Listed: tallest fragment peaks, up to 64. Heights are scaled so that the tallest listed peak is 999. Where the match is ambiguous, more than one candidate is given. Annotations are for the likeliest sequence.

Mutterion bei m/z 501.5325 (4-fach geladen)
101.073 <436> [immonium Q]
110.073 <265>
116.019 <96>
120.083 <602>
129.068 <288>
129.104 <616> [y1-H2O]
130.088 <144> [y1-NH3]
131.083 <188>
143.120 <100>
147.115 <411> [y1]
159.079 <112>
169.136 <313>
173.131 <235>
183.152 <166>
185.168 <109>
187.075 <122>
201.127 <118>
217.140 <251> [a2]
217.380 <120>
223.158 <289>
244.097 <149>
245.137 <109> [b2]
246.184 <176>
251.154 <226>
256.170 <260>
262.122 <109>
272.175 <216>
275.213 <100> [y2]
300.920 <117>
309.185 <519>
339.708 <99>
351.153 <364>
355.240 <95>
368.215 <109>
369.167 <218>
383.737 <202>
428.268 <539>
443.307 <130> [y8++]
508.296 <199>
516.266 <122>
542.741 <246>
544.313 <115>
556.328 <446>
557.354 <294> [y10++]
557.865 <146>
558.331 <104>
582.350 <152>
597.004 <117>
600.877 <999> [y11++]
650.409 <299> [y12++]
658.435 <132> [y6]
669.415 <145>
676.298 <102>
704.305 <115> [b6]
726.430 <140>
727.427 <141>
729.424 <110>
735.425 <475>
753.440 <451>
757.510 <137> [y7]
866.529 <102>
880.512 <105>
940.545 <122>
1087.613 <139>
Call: LMDDTQVSIDKVQAALKK (0.90)
Mods: none; Formula: C86H151N23O29S; Precursor mass error: +12.0 ppm; Explained intensity: 29%; Neutral mass: 2002.101 Da; Order not fixed by the main ion series: L1-M2, D3-Q6, I9-D10, Q13-L16
Probably co-isolated: HVTIGLGGPLQGVPR, charge 3, m/z 500.97; its peaks: y2 (272.18), y4 (428.27), b5 (508.30), y5 (556.33), y6 (669.42), b8 (735.43), y9 (880.51)

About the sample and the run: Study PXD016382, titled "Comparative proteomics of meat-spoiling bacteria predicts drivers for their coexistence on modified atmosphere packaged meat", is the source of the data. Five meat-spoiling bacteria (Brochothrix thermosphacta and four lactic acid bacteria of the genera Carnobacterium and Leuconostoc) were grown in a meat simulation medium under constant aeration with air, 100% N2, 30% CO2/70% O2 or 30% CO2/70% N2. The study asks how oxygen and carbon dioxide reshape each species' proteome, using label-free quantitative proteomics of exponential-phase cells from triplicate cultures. Sample details: material: bacterial cells; medium: meat simulation medium; time: exponential growth phase. The protease used was trypsin. MS/MS on Q Exactive HF-X, fragmentation by HCD.